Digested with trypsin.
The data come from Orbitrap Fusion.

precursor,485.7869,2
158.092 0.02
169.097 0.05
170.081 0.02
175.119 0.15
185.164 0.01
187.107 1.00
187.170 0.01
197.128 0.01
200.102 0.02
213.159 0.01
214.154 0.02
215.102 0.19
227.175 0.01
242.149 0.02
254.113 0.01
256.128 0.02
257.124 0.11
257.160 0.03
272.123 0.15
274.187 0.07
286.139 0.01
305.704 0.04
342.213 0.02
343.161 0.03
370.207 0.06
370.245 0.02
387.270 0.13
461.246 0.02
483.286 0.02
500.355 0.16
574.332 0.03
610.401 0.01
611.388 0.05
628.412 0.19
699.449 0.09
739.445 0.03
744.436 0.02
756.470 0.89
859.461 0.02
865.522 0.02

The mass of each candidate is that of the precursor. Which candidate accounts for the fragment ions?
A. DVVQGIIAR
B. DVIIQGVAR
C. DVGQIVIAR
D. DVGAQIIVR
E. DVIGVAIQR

The answer is D. Matching b and y ions: 3 for A, 3 for B, 5 for C, 10 for D and 3 for E.

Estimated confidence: 99%
Explained peaks: 158.092 [y1-NH3] | 175.119 [y1] | 185.164 [int IV-CO] | 187.107 [a2] | 200.102 [int AQ] | 213.159 [int IV] | 214.154 [int QI-CO] | 215.102 [b2] | 227.175 [int II] | 242.149 [int QI] | 254.113 [b3-H2O] | 257.124 [int GAQ] | 257.160 [y2-NH3] | 272.123 [b3] | 274.187 [y2] | 343.161 [b4] | 370.207 [int GAQI] | 370.245 [y3-NH3] | 387.270 [y3] | 500.355 [y4] | 611.388 [y5-NH3] | 628.412 [y5] | 699.449 [y6] | 739.445 [y7-NH3] | 756.470 [y7]